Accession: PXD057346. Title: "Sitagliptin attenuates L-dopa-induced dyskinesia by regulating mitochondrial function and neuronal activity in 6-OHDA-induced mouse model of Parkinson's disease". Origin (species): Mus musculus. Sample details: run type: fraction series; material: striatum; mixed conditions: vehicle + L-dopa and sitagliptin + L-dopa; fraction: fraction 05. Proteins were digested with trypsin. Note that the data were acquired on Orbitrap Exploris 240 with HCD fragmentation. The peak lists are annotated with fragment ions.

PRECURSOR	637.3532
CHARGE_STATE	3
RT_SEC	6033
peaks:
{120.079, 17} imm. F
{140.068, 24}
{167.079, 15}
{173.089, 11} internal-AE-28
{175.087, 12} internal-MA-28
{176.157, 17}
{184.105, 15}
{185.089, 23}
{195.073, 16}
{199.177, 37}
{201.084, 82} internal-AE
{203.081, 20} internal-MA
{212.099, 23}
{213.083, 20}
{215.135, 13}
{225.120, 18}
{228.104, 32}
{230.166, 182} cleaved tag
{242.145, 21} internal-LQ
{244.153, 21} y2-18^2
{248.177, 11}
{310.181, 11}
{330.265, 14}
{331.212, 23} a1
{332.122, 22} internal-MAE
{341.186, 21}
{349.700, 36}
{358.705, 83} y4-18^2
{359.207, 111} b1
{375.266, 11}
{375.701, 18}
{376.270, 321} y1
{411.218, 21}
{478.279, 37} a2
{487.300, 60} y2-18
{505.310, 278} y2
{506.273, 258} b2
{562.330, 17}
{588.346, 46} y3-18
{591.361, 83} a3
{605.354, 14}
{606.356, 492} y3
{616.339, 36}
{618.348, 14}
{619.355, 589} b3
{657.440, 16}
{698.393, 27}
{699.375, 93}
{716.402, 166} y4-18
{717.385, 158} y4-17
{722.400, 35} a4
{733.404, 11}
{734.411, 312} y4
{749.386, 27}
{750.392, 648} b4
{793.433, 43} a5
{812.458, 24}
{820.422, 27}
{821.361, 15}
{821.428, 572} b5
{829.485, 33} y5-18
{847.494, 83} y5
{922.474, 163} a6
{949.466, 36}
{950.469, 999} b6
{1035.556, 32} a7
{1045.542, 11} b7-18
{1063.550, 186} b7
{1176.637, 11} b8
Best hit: [+229.1629]-EFIMAELLQTEK[+229.1629]
Assignment confidence: about even, 50%
Next best: [+229.1629]-EFIMAELIQTEK[+229.1629] [about even, 50%]
These differ only by I and L, which have the same mass.
Precursor neutral mass: 1909.038 Da